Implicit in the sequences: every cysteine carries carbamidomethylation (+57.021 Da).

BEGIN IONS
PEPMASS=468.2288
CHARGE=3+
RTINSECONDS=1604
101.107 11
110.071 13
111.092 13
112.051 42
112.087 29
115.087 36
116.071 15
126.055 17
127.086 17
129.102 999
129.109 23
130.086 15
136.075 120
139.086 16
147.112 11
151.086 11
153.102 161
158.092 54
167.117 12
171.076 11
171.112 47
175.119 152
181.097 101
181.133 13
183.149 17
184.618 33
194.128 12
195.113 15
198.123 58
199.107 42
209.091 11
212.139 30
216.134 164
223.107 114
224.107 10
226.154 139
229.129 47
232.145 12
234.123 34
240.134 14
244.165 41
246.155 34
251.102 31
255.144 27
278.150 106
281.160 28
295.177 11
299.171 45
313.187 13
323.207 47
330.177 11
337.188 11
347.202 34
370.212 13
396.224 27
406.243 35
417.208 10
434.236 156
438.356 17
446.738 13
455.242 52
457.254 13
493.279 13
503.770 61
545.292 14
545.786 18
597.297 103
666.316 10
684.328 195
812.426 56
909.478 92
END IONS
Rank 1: SKT(ph)PPKSYSTAR (confidence 95%)
Modifications: phosphorylation on T3
Elemental formula: C57H96N17O22P
Theoretical neutral mass: 1401.6653 Da
Mass error: -0.6 ppm
Protein: Serine/arginine-rich splicing factor 11 (SRSF11, Q05519)
Species: Homo sapiens
Neutral mass: 1401.665 Da
Stretches of unproven order: S1-K2
Ions assigned:
  101.107 imm(K)
  112.087 imm(R-NH3)
  136.075 imm(Y)
  158.092 y1-NH3
  175.119 y1
  198.123 b2-H2O
  199.107 b2-NH3
  216.134 b2
  229.129 y2-NH3
  246.155 y2
  295.177 PKS-H2O internal
  299.171 b3-H3PO4
  313.187 PKS internal
  323.207 PPK internal
  330.177 y3-NH3
  347.202 y3
  396.224 b4-H3PO4
  417.208 y4-NH3
  434.236 y4
  455.242 y8(2+)
  493.279 b5-H3PO4
  503.770 y9(2+)
  545.292 y10-H3PO4(2+)
  597.297 y5
  666.316 y6-H2O
  684.328 y6
  812.426 y7
  909.478 y8

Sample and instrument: organism=Homo sapiens. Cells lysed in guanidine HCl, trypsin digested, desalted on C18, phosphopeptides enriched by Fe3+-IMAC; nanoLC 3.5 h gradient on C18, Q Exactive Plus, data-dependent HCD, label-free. The proteins were cleaved with trypsin. Run on Q Exactive Plus, fragmented with HCD.